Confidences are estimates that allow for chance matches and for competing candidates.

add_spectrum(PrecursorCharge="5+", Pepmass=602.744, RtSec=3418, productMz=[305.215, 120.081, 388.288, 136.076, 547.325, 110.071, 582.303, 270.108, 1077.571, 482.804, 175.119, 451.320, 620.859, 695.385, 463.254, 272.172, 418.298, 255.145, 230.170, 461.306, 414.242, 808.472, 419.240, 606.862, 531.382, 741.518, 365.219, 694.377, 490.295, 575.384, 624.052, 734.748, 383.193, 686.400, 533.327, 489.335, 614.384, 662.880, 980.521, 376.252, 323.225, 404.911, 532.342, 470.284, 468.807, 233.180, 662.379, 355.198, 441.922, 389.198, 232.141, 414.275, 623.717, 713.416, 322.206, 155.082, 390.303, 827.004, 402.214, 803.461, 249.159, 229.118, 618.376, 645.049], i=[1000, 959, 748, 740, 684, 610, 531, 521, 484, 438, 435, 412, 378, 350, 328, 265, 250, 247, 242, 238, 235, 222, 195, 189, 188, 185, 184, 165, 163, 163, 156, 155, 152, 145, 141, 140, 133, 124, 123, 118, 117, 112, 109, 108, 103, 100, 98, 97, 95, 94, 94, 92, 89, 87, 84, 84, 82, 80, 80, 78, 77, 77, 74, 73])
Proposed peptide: (tmtpro)-IGRPVHEFM(ox)LK(tmtpro)PGDLLYFPR
Assignment confidence: confident, 99%
Elemental formula: C129[13C]14H223N31[15N]4O33S | Theoretical neutral mass: 3008.6919 Da | Intensity explained: 67% | Protein: Ribosomal oxygenase 2 (RIOX2, Q8IUF8) | Species: Homo sapiens
Assigned peaks: immonium H at 110.071, immonium F at 120.081, immonium Y at 136.076, internal-PG at 155.082, y1+ at 175.119, internal-DL at 229.118, y2-NH3+ at 255.145, internal-PGD at 270.108, y2+ at 272.172, whole tag at 305.215, b6+++ at 322.206, b7+++ at 365.219, internal-PGDL at 383.193, a1+ at 390.303, y3-NH3+ at 402.214, b8+++ at 414.242, b5++ at 414.275, b1+ at 418.298, y3+ at 419.240, b9+++ at 463.254, b6++ at 482.804, b7++ at 547.325, y4+ at 582.303, b8++ at 620.859, b11+++ at 645.049, b9++ at 694.377, y5+ at 695.385, b14+++ at 734.748, y6+ at 808.472, y8+ at 980.521, y9+ at 1077.571

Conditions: Sample source (organism): Homo sapiens. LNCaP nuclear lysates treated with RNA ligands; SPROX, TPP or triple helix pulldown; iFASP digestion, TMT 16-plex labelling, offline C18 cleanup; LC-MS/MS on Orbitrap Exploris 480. Experimental condition: strain: LNCaP; material: nuclear lysate. The proteins underwent trypsin digestion. The instrument in this experiment was Orbitrap Exploris 480; ions were fragmented by HCD.